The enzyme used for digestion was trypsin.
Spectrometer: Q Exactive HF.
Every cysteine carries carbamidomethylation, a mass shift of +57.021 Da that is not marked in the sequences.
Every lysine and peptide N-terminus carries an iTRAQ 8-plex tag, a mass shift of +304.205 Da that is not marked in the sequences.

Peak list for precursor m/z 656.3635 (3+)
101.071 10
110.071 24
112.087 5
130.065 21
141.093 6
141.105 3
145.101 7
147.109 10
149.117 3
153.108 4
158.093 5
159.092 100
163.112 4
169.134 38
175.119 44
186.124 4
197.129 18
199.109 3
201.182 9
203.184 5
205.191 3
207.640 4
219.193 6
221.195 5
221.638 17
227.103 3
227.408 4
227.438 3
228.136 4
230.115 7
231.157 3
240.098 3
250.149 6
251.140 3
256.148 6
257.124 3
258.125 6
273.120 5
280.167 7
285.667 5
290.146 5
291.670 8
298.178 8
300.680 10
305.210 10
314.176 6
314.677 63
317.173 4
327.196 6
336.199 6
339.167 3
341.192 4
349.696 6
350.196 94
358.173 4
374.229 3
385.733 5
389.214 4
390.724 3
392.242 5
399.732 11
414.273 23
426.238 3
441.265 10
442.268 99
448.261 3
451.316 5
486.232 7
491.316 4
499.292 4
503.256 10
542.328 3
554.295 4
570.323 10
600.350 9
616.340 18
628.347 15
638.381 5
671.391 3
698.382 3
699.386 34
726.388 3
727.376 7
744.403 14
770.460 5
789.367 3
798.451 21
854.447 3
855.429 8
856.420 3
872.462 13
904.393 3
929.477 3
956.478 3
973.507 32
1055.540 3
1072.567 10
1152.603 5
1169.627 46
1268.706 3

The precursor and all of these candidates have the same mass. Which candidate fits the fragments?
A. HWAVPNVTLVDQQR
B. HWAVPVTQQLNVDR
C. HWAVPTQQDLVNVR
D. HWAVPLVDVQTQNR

HWAVPVTQQLNVDR, candidate B.

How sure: high, 99%
Peaks accounted for: 101.071 imm(Q), 110.071 imm(H), 112.087 imm(R-NH3), 158.093 y1-NH3, 159.092 imm(W), 169.134 int VP-CO, 175.119 y1, 197.129 int VP, 221.638 b1++, 228.136 int LN, 230.115 int TQ, 257.124 int QQ, 258.125 int WA, 273.120 y2-NH3, 280.167 int PVT-H2O, 290.146 y2, 298.178 int PVT, 305.210 intact tag, 314.677 b2++, 341.192 b3-H2O++, 350.196 b3++, 358.173 int TQQ, 389.214 y3, 390.724 b4-H2O++, 399.732 b4++, 414.273 a1, 442.268 b1, 448.261 b5++, 486.232 y4-NH3, 503.256 y4, 554.295 int PVTQQ, 600.350 a2, 616.340 y5, 628.347 b2, 671.391 a3, 699.386 b3, 726.388 y6-H2O, 727.376 y6-NH3, 744.403 y6, 770.460 a4, 798.451 b4, 854.447 y7-H2O, 855.429 y7-NH3, 872.462 y7, 956.478 y8-NH3, 973.507 y8, 1055.540 y9-NH3, 1072.567 y9, 1152.603 y10-NH3, 1169.627 y10, 1268.706 y11